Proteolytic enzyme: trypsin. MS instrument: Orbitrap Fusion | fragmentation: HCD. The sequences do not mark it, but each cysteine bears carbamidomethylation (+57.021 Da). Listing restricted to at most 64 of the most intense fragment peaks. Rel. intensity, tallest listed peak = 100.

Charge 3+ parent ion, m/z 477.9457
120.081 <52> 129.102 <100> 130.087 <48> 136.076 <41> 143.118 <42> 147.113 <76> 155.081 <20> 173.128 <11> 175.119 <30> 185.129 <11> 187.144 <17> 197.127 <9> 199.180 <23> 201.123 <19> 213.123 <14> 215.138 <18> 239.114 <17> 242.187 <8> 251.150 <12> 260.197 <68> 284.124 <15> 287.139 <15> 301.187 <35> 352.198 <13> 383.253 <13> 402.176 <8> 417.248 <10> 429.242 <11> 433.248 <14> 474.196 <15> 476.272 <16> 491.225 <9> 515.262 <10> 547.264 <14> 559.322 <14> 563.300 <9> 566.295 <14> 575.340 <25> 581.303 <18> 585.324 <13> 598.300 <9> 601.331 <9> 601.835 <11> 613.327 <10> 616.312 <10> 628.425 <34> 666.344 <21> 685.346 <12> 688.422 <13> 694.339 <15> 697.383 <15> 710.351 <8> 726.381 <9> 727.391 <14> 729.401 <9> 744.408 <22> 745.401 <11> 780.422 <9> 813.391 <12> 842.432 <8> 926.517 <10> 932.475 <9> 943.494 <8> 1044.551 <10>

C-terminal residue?
Lysine, i.e. K.

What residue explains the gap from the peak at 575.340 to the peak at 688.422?
A residue mass of 113.084, that of leucine or isoleucine (L/I), matches the observed gap of 113.082.

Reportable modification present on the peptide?
No, there is none to report.

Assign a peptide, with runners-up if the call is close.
{"KTLYTHIVTDIK": "99%"}

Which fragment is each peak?
129.102 = y1-H2O+; 130.087 = y1-NH3+; 136.076 = immonium Y; 147.113 = y1+; 213.123 = b2-NH3+; 242.187 = y2-H2O+; 260.197 = y2+; 352.198 = int(THI); 402.176 = int(YTH); 429.242 = b7++; 476.272 = y4+; 515.262 = int(LYTH); 575.340 = y5+; 601.835 = y10++; 688.422 = y6+; 744.408 = b6+